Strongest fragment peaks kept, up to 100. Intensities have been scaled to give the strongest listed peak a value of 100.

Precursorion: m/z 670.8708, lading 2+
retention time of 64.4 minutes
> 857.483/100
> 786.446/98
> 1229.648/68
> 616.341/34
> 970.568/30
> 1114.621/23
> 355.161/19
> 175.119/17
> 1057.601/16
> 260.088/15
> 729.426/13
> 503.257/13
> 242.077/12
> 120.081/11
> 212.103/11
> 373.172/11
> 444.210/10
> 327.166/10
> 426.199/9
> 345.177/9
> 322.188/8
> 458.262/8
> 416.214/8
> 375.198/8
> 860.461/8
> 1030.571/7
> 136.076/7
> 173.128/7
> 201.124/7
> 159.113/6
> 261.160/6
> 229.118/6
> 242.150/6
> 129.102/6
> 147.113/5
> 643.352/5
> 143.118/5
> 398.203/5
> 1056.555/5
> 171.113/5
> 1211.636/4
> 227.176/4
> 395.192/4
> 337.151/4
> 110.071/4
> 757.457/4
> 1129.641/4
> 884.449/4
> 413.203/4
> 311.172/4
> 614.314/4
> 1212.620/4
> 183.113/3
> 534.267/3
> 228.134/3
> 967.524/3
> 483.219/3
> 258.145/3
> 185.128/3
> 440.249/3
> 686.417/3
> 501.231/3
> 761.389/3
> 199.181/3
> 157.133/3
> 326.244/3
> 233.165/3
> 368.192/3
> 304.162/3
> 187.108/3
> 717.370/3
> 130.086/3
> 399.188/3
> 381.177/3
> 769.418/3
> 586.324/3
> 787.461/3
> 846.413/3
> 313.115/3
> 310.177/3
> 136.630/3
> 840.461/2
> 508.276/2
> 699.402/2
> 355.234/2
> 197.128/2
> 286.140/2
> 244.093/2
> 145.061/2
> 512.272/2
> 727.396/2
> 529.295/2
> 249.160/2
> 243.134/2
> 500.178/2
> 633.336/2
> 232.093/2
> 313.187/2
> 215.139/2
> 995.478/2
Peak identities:
175.119  y1
322.188  y2
534.267  y4
633.336  y5
761.389  y6
860.461  y7
1030.571  y9
1129.641  y10
212.103  b2
311.172  b3
368.192  b4
120.081  Imm-F
Putative peptide: PNVGIVQVPDFR (prob. 90%)
Mods: none
Chemical formula: C61H97N17O17
Monoisotopic mass: 1339.7248 Da
Precursor error: +1.6 ppm
Share of listed intensity explained: 10%
Cleavages seen: 9 of 11
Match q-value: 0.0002
Protein match: Ribosome-binding ATPase YchF (ychF, A0A857DLG0)
Species: Dehalobacter restrictus
Measured neutral mass: 1339.727 Da

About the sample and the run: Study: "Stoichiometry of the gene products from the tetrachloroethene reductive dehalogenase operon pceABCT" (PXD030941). Species sampled: Dehalobacter restrictus. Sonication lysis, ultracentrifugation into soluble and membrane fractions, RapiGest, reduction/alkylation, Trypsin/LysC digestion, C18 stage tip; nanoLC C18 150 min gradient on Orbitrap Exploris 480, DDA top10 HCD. The digest was prepared with trypsin. Instrument used: Orbitrap Exploris 480. Fragmentation used: HCD.